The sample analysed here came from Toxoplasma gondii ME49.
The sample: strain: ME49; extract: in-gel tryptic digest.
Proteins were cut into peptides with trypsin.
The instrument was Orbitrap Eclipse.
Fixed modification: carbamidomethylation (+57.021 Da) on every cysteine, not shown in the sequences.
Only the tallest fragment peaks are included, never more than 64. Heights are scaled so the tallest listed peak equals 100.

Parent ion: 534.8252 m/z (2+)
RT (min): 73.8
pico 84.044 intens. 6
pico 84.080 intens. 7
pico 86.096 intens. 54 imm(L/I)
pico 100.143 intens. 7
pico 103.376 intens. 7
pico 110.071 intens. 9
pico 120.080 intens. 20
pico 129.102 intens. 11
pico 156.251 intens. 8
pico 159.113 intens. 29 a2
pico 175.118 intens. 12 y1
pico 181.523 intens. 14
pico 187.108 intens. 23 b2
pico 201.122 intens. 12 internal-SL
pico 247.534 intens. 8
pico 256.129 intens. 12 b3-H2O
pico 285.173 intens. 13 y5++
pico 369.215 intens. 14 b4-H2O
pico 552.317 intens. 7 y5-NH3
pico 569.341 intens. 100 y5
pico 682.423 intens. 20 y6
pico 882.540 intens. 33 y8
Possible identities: {"SVSLLPPSLR": "highly likely"}
Elemental formula: C48H85N13O14; Theoretical neutral mass: 1067.6339 Da; Matched intensity: 77%; Backbone bonds with an ion: 4 of 9; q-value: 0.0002; Source protein: Transmembrane protein (TGME49_247520, A0A125YZ28); Protein positions: 218-227; Species: Toxoplasma gondii; Neutral mass: 1067.636 Da